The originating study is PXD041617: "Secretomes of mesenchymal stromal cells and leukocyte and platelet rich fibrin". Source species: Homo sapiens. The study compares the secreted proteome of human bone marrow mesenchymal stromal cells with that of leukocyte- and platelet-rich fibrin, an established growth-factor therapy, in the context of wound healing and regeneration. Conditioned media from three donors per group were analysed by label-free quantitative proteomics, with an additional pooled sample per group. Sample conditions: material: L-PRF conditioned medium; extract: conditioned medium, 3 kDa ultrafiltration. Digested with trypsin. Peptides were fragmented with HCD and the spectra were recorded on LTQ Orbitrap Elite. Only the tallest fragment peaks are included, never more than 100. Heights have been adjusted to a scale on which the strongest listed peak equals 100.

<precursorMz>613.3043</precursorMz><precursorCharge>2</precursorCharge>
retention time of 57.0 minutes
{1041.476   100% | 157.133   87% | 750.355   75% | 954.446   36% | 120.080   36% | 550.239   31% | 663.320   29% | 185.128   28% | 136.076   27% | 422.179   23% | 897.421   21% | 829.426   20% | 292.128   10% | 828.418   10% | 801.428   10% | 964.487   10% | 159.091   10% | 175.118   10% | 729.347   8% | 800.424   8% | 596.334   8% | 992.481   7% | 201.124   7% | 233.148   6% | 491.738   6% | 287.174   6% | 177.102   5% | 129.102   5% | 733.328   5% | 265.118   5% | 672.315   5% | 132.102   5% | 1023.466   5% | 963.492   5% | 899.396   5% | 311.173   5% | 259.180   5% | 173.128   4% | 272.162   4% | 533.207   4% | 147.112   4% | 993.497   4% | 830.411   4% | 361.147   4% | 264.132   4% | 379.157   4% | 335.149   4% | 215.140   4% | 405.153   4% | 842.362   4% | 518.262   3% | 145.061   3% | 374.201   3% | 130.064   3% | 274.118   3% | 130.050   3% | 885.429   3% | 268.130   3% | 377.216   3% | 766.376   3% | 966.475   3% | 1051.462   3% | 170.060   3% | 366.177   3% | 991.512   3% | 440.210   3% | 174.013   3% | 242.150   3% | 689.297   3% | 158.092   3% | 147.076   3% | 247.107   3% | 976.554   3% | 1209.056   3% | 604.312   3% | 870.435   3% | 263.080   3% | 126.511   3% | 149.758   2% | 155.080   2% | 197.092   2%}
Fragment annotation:
  1041.476 y9
  157.133 a2
  750.355 y6
  954.446 y8
  120.080 imm F
  550.239 y4
  663.320 y5
  185.128 b2
  422.179 y3
  897.421 y7
  292.128 internal SGF
  175.118 y1
  201.124 internal LS
  733.328 y6-17
  1023.466 y9-18
  311.173 b4-18
  173.128 internal LS-28
  272.162 b3
  533.207 y4-17
  335.149 y2
  405.153 y3-17
  145.061 internal SG
  274.118 internal SGF-18
  440.210 y7-18(2+)
  242.150 internal LQ
  158.092 y1-17
Matches: {"ALSGFSLQSC[+57.0215]R": "very strong"}
Elemental formula: C51H84N16O17S
Calculated mass: 1224.5921 Da
Mass error: +1.6 ppm
Matched intensity: 66%
Bond coverage: 9 of 10
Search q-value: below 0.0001
Protein: Coagulation factor XI (F11, P03951)
Protein positions: 274-284
Species: Homo sapiens
Precursor neutral mass: 1224.594 Da
Order not shown by the fragments: A1-L2